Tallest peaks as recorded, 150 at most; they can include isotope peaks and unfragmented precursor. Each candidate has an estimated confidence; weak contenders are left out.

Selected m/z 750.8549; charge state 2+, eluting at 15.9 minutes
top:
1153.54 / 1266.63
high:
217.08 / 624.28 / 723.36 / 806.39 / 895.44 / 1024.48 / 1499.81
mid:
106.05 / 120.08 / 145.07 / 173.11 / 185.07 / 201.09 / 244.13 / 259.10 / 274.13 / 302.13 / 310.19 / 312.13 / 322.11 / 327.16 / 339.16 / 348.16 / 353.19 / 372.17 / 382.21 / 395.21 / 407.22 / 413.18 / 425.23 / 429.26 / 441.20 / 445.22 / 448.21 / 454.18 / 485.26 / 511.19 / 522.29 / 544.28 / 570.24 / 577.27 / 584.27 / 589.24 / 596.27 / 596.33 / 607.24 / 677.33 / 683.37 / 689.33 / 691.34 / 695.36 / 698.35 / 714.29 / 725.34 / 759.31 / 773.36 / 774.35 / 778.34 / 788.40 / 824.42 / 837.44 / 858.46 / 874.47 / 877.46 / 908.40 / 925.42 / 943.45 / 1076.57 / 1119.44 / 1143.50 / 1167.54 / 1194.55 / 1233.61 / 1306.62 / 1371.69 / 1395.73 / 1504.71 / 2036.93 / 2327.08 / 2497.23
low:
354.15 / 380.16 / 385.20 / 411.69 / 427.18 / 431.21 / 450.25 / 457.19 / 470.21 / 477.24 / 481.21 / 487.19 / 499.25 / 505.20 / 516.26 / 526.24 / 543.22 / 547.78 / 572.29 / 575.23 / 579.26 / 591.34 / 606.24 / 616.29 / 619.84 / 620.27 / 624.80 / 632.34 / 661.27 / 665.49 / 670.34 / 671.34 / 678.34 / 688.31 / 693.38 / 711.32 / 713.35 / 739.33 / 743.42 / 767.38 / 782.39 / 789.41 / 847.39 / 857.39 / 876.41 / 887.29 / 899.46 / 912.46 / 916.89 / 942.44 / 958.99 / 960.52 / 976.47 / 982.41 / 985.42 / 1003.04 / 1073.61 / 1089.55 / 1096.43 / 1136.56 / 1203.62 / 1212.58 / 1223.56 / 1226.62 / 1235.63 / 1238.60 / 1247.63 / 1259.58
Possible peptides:
  SNHDGIVTAEELES: confident
Elemental formula: C61H97N17O27
Calculated monoisotopic mass: 1499.6740 Da
Precursor mass error: +14.2 ppm
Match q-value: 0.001
Protein match: 45 kDa calcium-binding protein (SDF4, Q9BRK5)
Protein positions: 292-305
Taxon: Homo sapiens
Precursor neutral mass: 1499.695 Da
Order not fixed by the main ion series: S1-D4
Fragment assignments:
m/z 106.05: y1 +S
m/z 477.24: y4 +ELE
m/z 677.33: y6 +AE
m/z 778.34: y7 +T
m/z 454.18: b4
m/z 511.19: b5 +G
m/z 624.28: b6 +I
m/z 723.36: b7 +V
m/z 824.42: b8 +T
m/z 895.44: b9 +A
m/z 448.21: b9 2+
m/z 1024.48: b10 +E
m/z 1153.54: b11 +E
m/z 577.27: b11 2+
m/z 1266.63: b12 +L
m/z 698.35: b13 2+ +E
m/z 217.08: y2-H2O
m/z 322.11: b3-NH3
m/z 607.24: b6-NH3
m/z 806.39: b8-H2O
m/z 877.46: b9-H2O
m/z 624.80: b12-H2O 2+
m/z 689.33: b13-H2O 2+
m/z 695.36: a7
m/z 1238.60: a12
m/z 201.09: internal AE
m/z 259.10: internal EE
m/z 678.34: y6 isotope

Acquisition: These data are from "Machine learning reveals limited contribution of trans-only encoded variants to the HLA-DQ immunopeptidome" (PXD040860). The sample analysed here came from Homo sapiens. Recorded for this sample: run type: fraction series; strain: IHW09075; material: HLA-homozygous B lymphoblastoid cells; medium: RPMI with 15% fetal bovine serum and sodium pyruvate; extract: HLA-DQ-bound peptides (SPVL3 antibody affinity eluate); fraction: RP-HPLC fraction 19. These are peptides measured without any protease digest. Mass spectrometer used: TripleTOF 5600.